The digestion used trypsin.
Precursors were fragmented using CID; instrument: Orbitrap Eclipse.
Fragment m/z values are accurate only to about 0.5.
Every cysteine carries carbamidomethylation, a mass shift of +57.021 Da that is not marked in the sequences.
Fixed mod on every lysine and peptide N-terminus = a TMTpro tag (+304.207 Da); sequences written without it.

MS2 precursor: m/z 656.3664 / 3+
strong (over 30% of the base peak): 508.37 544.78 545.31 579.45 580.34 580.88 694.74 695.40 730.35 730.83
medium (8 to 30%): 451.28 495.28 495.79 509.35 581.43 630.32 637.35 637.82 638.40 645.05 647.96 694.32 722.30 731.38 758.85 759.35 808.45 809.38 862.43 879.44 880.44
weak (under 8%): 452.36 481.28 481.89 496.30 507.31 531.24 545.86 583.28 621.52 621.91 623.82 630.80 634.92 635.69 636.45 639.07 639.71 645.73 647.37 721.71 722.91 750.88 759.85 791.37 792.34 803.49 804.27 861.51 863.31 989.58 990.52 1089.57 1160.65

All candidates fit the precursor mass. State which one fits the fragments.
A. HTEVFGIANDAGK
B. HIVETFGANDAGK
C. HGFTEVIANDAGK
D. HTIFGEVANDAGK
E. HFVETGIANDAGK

D, peptide HTIFGEVANDAGK. b and y ions matched to peaks: 14 for A, 12 for B, 14 for C, 16 for D and 13 for E.

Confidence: very high, 99%
Interpreted peaks: 451.28 is y1; 508.37 is y2; 579.45 is y3; 694.32 is y4; 808.45 is y5; 879.44 is y6; 803.49 is b4; 989.58 is b6; 495.28 is b6(2+); 544.78 is b7(2+); 580.34 is b8(2+); 637.82 is b9(2+); 694.74 is b10(2+); 730.83 is b11(2+); 759.35 is b12(2+); 791.37 is y5-17; 861.51 is y6-18; 862.43 is y6-17; 1089.57 is y8-18; 638.40 is b3-18; 452.36 is y1 13C; 509.35 is y2 13C; 792.34 is y5-17 13C; 809.38 is y5 13C; 863.31 is y6-17 13C; 880.44 is y6 13C